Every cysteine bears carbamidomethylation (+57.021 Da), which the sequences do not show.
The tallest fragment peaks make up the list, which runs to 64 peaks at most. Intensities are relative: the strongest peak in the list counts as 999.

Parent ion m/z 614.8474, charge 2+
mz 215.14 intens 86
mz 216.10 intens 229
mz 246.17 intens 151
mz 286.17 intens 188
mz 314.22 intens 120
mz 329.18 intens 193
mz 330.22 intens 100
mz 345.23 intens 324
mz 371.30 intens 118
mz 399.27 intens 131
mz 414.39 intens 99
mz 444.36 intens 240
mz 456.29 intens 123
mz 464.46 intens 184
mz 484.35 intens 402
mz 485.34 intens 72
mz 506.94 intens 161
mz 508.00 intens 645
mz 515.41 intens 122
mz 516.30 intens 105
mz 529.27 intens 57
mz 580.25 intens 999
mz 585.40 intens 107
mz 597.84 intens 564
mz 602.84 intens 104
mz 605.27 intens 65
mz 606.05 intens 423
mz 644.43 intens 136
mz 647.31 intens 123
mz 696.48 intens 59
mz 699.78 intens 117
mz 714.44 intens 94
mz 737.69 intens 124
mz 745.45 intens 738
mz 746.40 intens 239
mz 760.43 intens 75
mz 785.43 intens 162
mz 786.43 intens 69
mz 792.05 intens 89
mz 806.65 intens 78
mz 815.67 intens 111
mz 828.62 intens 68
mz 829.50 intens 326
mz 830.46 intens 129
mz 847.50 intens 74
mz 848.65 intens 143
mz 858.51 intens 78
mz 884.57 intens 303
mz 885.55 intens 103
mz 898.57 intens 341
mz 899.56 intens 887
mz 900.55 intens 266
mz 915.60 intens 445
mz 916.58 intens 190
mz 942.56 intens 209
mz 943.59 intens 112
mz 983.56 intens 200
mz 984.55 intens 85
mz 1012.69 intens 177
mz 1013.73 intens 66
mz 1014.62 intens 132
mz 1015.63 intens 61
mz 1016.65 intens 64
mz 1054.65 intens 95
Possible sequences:
- DVVGITEAVVAR 0.99
Mods: none
Mass error: -1.7 ppm
Neutral mass: 1227.680 Da
Residues the ladder does not order: D1-V2
Fragment matches: 246.17 is y2 +AR | 345.23 is y3 +V | 444.36 is y4 +V | 515.41 is y5 +A | 644.43 is y6 +E | 745.45 is y7 +T | 858.51 is y8 +I | 915.60 is y9 +G | 1014.62 is y10 +V | 508.00 is y10^2 | 215.14 is b2 +DV | 314.22 is b3 +V | 371.30 is b4 +G | 484.35 is b5 +I | 585.40 is b6 +T | 714.44 is b7 +E | 785.43 is b8 +A | 884.57 is b9 +V | 983.56 is b10 +V | 1054.65 is b11 +A | 898.57 is y9-NH3 | 696.48 is b7-H2O | 286.17 is a3 | 456.29 is a5 | 606.05 is parent-H2O^2 | 485.34 is b5 iso1 | 746.40 is y7 iso1 | 786.43 is b8 iso1 | 885.55 is b9 iso1 | 916.58 is y9 iso1 | 984.55 is b10 iso1 | 1015.63 is y10 iso1

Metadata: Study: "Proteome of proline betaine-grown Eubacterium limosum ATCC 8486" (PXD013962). The analysed material came from Eubacterium limosum. The sample: strain: ATCC 8486; material: cells; medium: defined medium with 50 mM proline betaine; treatment: growth substrate proline betaine. The enzyme used for digestion was trypsin. Source instrument: Orbitrap Fusion. The fragment scans are low resolution (about ±0.5 m/z).